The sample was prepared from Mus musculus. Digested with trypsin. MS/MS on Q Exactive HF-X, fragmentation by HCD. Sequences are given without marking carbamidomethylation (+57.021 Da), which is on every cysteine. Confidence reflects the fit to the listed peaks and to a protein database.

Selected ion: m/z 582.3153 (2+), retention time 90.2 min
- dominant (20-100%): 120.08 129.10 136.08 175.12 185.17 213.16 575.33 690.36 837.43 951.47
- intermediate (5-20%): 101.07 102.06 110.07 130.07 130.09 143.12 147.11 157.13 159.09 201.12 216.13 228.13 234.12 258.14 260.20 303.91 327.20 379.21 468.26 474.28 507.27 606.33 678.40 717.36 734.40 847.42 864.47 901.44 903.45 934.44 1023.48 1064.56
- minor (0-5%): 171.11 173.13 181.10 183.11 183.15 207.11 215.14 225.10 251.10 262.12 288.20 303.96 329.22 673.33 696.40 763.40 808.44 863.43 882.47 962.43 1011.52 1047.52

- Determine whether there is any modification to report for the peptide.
  Yes, record deamidation on N5.

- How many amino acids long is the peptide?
  9 residues.

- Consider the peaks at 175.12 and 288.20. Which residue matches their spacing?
  The distance between the peaks is 113.08, which fits the residue mass of leucine or isoleucine (L/I), 113.08.

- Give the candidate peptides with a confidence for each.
  VLNFN[Deamidated]TWIR
Estimated confidence: 99%

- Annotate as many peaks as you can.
  imm. F 120.08, imm. W 159.09, y1 175.12, a2 185.17, b2 213.16, internal LN 228.13, internal NF-28 234.12, internal NF 262.12, y2 288.20, b3 327.20, y3 474.28, y4 575.33, y6 837.43, y7-17 934.44, y7 951.47, y8-17 1047.52, y8 1064.56

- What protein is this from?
  Kallikrein-1 (Klk1, P15947), residues 246 to 254.

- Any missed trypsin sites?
  None present.

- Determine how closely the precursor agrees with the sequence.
  We calculate m/z 582.3140, so the error is +2.2 ppm.

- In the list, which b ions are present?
  b2 and b3.